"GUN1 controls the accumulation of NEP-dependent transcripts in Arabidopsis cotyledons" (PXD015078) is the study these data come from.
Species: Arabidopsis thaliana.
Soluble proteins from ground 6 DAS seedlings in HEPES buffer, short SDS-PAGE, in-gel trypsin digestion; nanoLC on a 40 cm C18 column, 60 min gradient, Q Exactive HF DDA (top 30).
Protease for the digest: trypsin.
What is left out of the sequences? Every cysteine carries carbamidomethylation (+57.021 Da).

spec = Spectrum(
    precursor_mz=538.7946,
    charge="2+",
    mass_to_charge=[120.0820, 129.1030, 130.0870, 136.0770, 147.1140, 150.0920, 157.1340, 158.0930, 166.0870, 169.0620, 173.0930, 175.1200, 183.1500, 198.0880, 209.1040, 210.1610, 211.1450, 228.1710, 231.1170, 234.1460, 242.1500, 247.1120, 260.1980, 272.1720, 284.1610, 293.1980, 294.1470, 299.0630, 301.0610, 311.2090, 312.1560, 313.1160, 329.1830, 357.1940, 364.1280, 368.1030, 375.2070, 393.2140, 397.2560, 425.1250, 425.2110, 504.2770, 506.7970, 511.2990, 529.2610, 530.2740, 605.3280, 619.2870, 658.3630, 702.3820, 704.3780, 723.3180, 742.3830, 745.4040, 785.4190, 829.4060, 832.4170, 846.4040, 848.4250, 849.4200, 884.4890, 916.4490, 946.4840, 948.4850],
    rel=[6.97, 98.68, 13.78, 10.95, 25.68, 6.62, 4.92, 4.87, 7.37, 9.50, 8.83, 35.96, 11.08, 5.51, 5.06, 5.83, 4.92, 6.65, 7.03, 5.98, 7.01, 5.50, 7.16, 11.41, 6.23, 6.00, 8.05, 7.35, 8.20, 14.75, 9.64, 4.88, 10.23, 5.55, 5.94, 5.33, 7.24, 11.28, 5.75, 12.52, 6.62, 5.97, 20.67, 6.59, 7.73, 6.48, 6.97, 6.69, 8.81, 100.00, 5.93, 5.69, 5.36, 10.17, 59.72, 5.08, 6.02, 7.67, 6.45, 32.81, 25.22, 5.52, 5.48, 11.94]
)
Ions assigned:
mz,ion
175.1200,y1 +R
504.2770,y4 +SLE
605.3280,y5 +T
702.3820,y6 +P
849.4200,y7 +M(ox)
425.2110,y7^2+
948.4850,y8 +V
228.1710,b2 +KV
375.2070,b3 +M(ox)
158.0930,y1-17
785.4190,y7-64
393.2140,y7-64^2+
884.4890,y8-64
210.1610,b2-18
211.1450,b2-17
311.2090,b3-64
357.1940,b3-18
506.7970,precursor-64^2+
530.2740,precursor-17^2+
Top hit: KVM(ox)PTSLER, probability 99%
Calculated mass: 1075.5696 Da | Bonds covered: 6 of 8 | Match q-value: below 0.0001 | Observed mass: 1075.575 Da | Order not fixed by the main ion series: S6-E8